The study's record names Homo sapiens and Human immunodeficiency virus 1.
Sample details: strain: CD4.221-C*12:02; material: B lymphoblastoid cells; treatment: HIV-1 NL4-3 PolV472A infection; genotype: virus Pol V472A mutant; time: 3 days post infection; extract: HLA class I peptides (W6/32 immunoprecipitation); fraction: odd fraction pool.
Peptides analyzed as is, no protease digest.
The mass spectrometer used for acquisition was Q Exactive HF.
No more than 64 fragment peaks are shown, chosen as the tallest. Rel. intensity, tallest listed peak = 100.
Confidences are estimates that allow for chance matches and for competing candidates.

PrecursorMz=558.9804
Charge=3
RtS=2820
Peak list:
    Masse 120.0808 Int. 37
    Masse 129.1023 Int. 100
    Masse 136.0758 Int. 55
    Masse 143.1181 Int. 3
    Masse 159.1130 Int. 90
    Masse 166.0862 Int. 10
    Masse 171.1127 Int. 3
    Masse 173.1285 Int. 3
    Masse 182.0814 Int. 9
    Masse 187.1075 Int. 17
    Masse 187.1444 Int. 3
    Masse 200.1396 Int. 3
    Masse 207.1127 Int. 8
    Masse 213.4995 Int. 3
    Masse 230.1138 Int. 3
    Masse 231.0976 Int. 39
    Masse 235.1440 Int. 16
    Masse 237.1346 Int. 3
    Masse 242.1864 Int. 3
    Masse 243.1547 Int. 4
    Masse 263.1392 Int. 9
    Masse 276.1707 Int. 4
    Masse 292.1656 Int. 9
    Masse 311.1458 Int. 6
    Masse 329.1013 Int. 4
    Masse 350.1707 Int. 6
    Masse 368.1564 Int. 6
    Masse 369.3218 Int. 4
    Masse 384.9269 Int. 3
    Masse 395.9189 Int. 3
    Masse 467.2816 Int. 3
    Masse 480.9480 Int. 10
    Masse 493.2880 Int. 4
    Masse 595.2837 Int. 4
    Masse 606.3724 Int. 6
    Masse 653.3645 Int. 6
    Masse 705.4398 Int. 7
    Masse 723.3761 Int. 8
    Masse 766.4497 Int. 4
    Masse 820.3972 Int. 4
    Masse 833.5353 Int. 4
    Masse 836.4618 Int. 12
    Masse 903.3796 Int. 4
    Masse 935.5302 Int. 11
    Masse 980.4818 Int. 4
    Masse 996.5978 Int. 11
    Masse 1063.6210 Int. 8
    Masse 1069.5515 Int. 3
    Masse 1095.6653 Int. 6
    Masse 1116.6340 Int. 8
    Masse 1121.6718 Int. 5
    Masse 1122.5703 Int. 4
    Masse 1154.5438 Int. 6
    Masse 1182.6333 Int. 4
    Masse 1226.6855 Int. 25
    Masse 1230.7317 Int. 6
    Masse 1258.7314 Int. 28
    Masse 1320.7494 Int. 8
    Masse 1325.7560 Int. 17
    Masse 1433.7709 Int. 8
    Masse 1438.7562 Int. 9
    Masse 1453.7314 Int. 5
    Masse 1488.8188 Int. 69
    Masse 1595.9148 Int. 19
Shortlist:
#1 SVYVYKVLKQVHPD	99%
PTMs: none
Matched intensity: 51%
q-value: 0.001
Order not fixed by the main ion series: S1-V2, Q10-V11, P13-D14
Peaks accounted for:
y(2) +PD	231.10
y(3) +H	368.16
y(5) +QV	595.28
y(6) +K	723.38
y(7) +L	836.46
y(8) +V	935.53
y(9) +K	1063.62
y(10) +Y	1226.69
y(11) +V	1325.76
y(12) +Y	1488.82
b(2) +SV	187.11
b(3) +Y	350.17
a(2)	159.11
VY-CO internal	235.14
VH internal	237.13
LK internal	242.19
VY internal	263.14
YK internal	292.17
KQVH internal	493.29
imm(Y)	136.08